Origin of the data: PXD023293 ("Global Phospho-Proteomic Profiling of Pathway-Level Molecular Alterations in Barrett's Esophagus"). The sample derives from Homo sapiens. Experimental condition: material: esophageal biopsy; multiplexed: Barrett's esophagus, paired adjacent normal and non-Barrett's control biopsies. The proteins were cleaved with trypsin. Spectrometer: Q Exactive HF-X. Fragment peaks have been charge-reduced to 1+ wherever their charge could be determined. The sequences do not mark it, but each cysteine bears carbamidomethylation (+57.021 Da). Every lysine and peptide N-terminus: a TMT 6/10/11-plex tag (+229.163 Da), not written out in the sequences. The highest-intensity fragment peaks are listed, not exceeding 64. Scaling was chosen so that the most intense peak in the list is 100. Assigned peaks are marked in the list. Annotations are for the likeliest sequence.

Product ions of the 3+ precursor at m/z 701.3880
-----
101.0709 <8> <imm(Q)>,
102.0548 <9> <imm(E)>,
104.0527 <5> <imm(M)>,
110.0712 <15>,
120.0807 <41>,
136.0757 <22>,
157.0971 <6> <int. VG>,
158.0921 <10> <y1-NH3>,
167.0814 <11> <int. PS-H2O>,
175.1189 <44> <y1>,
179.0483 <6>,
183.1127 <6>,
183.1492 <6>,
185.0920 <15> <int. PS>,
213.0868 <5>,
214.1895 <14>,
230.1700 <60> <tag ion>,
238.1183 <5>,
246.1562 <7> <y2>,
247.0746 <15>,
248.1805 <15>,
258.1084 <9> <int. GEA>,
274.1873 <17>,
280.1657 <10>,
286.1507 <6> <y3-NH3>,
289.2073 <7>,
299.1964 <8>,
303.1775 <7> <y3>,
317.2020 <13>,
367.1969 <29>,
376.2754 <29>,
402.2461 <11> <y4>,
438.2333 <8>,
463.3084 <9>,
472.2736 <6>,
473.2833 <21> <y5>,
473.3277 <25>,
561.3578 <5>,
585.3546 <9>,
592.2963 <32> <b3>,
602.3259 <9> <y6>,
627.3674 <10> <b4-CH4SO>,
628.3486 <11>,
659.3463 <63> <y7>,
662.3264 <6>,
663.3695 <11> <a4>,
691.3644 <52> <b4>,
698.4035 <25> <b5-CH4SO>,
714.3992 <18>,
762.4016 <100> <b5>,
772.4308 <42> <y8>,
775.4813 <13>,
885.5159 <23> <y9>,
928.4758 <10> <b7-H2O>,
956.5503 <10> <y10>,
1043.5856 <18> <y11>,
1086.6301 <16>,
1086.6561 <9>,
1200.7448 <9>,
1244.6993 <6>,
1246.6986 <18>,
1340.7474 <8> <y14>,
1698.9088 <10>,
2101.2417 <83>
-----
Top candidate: M(+15.99)SQVAPSLSALIGEAVGAR
Confidence: 98%
Chemical formula: C87[13C]4H157N24[15N]O29S
Monoisotopic mass: 2101.1404 Da
Explained intensity: 55%
Backbone bonds with an ion: 14 of 18
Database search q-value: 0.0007
Protein's organism: Homo sapiens
Residues the ladder does not order: M1-Q3, P6-L8